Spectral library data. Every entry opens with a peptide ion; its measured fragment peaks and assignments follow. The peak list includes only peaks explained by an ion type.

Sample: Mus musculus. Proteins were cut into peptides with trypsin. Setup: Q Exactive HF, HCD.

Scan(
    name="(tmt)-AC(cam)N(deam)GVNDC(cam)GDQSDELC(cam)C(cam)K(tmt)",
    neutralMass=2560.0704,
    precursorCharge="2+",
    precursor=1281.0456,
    moz=np.array([230.170, 273.212, 301.207, 376.276, 461.238, 536.306, 576.265, 633.286, 696.337, 704.359, 732.354, 809.421, 846.396, 938.463, 961.424, 1053.491, 1140.522, 1251.559, 1268.581, 1272.041, 1272.536, 1293.504, 1440.628, 1600.661, 1601.662, 1623.622, 1829.729, 1985.824, 1986.826]),
    ab=np.array([44, 7, 14, 19, 10, 20, 100, 17, 31, 14, 22, 18, 14, 30, 46, 7, 12, 10, 22, 7, 20, 27, 6, 14, 16, 11, 7, 10, 15]),
    ann=["cleaved tag", "a1", "b1", "y1", "b2", "y2", "b3", "b4", "y3", "a5", "b5", "y4", "b6", "y5", "b7", "y6", "y7", "y8-17", "y8", "prec-18^2", "prec-17^2", "b10", "y10", "y11", "y11 iso1", "b13", "y13", "y15", "y15 iso1"]
)
Est. probability: 99%

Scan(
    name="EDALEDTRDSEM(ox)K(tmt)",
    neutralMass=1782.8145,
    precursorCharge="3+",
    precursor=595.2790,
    moz=np.array([102.055, 217.082, 227.066, 230.170, 243.134, 245.077, 298.103, 316.114, 376.276, 459.313, 523.311, 524.285, 556.285, 581.799, 604.792, 613.798, 646.320, 669.314, 675.388, 678.319, 702.862, 734.861, 738.381, 770.380, 790.414]),
    ab=np.array([11, 14, 26, 11, 8, 42, 20, 29, 18, 16, 11, 94, 78, 52, 7, 55, 100, 24, 9, 84, 43, 25, 38, 16, 7]),
    ann=["a1", "a2", "b2-18", "cleaved tag", "LE internal", "b2", "b3-18", "b3", "y1", "y2-64", "y2", "y7-64^2", "y7^2", "y8-64^2", "y8-18^2", "y8^2", "y9-64^2", "y9-18^2", "y4-64", "y9^2", "y10-64^2", "y10^2", "y11-64^2", "y11^2", "y5-64"]
)
Est. probability: 99%